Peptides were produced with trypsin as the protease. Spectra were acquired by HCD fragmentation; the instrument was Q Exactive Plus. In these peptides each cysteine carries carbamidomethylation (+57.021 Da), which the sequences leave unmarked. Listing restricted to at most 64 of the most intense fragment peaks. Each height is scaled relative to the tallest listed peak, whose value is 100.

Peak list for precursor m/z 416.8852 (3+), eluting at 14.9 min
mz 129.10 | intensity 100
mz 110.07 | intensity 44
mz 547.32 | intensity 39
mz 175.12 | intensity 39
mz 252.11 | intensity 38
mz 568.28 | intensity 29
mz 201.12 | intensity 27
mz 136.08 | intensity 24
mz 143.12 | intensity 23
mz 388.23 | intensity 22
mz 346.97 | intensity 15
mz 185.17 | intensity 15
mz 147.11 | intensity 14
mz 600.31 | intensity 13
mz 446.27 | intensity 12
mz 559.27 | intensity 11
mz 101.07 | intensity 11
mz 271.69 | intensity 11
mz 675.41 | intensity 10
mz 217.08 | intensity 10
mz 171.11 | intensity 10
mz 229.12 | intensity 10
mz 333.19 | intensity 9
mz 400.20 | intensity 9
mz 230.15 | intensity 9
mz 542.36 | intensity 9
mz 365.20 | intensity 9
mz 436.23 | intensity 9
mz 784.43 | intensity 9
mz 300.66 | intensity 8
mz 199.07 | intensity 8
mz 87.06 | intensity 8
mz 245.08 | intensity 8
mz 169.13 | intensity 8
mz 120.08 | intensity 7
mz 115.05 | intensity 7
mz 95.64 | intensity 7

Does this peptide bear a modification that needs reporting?
No, there is none to report.

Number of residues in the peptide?
It contains 11 residues.

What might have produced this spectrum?
#1 LDEDTKTLTGR - confident

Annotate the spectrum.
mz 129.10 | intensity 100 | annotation n/a
mz 110.07 | intensity 44 | annotation n/a
mz 547.32 | intensity 39 | annotation y5
mz 175.12 | intensity 39 | annotation y1
mz 252.11 | intensity 38 | annotation n/a
mz 568.28 | intensity 29 | annotation y10²⁺
mz 201.12 | intensity 27 | annotation a2
mz 136.08 | intensity 24 | annotation n/a
mz 143.12 | intensity 23 | annotation n/a
mz 388.23 | intensity 22 | annotation n/a
mz 346.97 | intensity 15 | annotation n/a
mz 185.17 | intensity 15 | annotation n/a
mz 147.11 | intensity 14 | annotation n/a
mz 600.31 | intensity 13 | annotation n/a
mz 446.27 | intensity 12 | annotation y4
mz 559.27 | intensity 11 | annotation y10-H2O²⁺
mz 101.07 | intensity 11 | annotation n/a
mz 271.69 | intensity 11 | annotation n/a
mz 675.41 | intensity 10 | annotation y6
mz 217.08 | intensity 10 | annotation n/a
mz 171.11 | intensity 10 | annotation n/a
mz 229.12 | intensity 10 | annotation b2
mz 333.19 | intensity 9 | annotation y3
mz 400.20 | intensity 9 | annotation n/a
mz 230.15 | intensity 9 | annotation n/a
mz 542.36 | intensity 9 | annotation n/a
mz 365.20 | intensity 9 | annotation n/a
mz 436.23 | intensity 9 | annotation n/a
mz 784.43 | intensity 9 | annotation n/a
mz 300.66 | intensity 8 | annotation n/a
mz 199.07 | intensity 8 | annotation n/a
mz 87.06 | intensity 8 | annotation n/a
mz 245.08 | intensity 8 | annotation n/a
mz 169.13 | intensity 8 | annotation n/a
mz 120.08 | intensity 7 | annotation n/a
mz 115.05 | intensity 7 | annotation n/a
mz 95.64 | intensity 7 | annotation n/a

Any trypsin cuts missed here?
Yes, 1; the enzyme did not cut after K6.

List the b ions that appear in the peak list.
b2.

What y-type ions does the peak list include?
y1, y3, y4, y5, y6 and y10.